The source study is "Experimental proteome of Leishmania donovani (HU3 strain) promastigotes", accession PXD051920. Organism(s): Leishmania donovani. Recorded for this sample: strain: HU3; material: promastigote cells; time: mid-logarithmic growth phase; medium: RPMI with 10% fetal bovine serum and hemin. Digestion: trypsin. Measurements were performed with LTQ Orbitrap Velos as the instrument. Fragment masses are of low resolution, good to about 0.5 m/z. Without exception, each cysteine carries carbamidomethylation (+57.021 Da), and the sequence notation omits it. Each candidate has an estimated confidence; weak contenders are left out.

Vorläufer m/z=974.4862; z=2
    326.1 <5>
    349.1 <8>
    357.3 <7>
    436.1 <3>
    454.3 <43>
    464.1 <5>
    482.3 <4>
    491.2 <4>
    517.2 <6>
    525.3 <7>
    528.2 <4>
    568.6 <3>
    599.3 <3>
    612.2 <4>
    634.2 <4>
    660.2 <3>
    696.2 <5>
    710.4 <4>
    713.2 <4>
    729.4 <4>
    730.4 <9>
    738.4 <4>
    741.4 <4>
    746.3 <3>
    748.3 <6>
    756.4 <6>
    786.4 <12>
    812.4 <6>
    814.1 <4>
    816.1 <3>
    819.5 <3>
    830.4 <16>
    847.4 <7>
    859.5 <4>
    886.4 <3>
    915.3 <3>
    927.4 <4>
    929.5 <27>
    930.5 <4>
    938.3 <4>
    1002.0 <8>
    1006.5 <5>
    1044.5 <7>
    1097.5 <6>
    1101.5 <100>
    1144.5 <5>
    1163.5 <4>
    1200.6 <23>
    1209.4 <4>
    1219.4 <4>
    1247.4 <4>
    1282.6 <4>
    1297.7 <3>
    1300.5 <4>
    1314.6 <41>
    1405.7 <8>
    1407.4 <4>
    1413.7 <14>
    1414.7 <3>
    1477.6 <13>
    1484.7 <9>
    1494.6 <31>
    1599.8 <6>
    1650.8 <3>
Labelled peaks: y3 at 357.3; y4 at 454.3; y5 at 525.3; y7 at 729.4; y8 at 786.4; y9 at 929.5; y10 at 1044.5; y11 at 1101.5; y12 at 1200.6; y13 at 1314.6; y14 at 1413.7; y15 at 1484.7; y16 at 1599.8; b3 at 349.1; b4 at 464.1; b6 at 634.2; b7 at 748.3; b8 at 847.4; b12 at 1219.4; b15 at 1494.6; y13-NH3 at 1297.7; b5-H2O at 517.2; b7-H2O at 730.4; b8-NH3 at 830.4; b9-H2O at 886.4; b11-H2O at 1144.5; b14-H2O at 1405.7; b15-NH3 at 1477.6; a4 at 436.1; a8 at 819.5; y9 M+1 at 930.5; y14 M+1 at 1414.7
Proposed peptide: YGQDAVNVGDE[Methyl]GGFAPPIK - 0.90
PTMs: methylation on E11
Molecular formula: C87H130N22O29
Bond coverage: 13 of 18
Order not fixed by the main ion series: Y1-Q3, G13-F14, P17-K19